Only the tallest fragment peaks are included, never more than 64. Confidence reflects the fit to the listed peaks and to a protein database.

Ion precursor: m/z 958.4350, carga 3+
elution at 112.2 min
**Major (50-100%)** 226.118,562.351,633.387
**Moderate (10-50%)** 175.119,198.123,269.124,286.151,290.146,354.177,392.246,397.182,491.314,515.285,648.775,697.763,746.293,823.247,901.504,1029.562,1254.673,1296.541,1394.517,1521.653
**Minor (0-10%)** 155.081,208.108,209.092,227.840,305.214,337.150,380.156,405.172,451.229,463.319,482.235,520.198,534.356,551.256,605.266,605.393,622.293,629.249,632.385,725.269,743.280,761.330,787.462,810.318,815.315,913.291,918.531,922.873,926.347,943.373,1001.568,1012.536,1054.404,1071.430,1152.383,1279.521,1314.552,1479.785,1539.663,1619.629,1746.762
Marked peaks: 175.119 y1, 290.146 y2, 405.172 y3, 520.198 y4, 746.293 y6, 913.291 y7, 1394.517 y11, 697.763 y11 2+, 1619.629 y13, 810.318 y13 2+, 922.873 y15 2+, 392.246 b1, 491.314 b2, 562.351 b3, 633.387 b4, 787.462 b6, 901.504 b7, 1029.562 b8, 1254.673 b10, 1479.785 b12, 815.315 y7-H3PO4, 943.373 y8-H3PO4, 1071.430 y9-H3PO4, 1152.383 y9-NH3, 1296.541 y11-H3PO4, 648.775 y11-H3PO4 2+, 1521.653 y13-H3PO4, 761.330 y13-H3PO4 2+, 1746.762 y15-H3PO4, 1012.536 b8-NH3, 463.319 a2, 534.356 a3, 605.393 a4, 1001.568 a8, 155.081 internal PG, 198.123 internal QP-CO, 226.118 internal QP, 269.124 internal PGN, 354.177 internal QPQ, 397.182 internal PGNQ, 451.229 internal QPQP, 482.235 internal QPQQ, 622.293 internal PGNQPQ, 305.214 whole tag
Putative peptide: [+304.2071]-SVAAPGNQPQPQPQQQS[+79.9663]PEDDDR, 99%
Molecular formula: C109[13C]7H183N34[15N]2O47P | Theoretical neutral mass: 2872.2949 Da | Precursor error: -4.1 ppm | Matched intensity: 85% | Bond coverage: 15 of 22 | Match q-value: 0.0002 | Source protein: Basic leucine zipper transcriptional factor ATF-like 3 (BATF3, Q9NR55) | Order not fixed by the main ion series: P5-G6, P9-Q10, P11-Q12, P13-Q16, P18-E19

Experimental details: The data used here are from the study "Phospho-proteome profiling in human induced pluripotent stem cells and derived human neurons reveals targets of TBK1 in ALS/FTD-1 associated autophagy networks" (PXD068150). Taxonomy: Homo sapiens. Conditions of this sample: method: TMTpro 18-plex, Orbitrap HCD MS2. The digesting enzyme was trypsin. The experiment used HCD for fragmentation.